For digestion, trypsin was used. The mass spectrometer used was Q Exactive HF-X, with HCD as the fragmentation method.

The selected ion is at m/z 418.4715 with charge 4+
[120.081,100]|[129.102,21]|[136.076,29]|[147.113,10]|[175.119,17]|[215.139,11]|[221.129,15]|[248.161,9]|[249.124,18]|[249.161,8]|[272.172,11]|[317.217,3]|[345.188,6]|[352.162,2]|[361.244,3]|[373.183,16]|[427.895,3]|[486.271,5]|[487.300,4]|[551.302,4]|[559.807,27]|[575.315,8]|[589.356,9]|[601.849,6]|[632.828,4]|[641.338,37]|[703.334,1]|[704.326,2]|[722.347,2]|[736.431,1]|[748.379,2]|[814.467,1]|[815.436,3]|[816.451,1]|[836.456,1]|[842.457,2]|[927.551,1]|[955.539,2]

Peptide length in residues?
It has 14 residues.

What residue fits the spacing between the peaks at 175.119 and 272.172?
A gap of 97.053 fits proline (P), residue mass 97.053.

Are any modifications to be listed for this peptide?
No, none to report.

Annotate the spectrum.
120.08 imm. F, 136.08 imm. Y, 175.12 y1, 221.13 y6³⁺, 249.12 a2, 272.17 y2, 427.90 y11³⁺, 486.27 y9²⁺, 487.30 y4, 559.81 y10²⁺, 632.83 y11-NH3²⁺, 641.34 y11²⁺, 815.44 y8

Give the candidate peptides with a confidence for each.
  FELYFRGPSSSKPR (confidence 99%)

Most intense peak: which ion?
At m/z 120.081: imm. F, corresponding to the immonium ion of phenylalanine.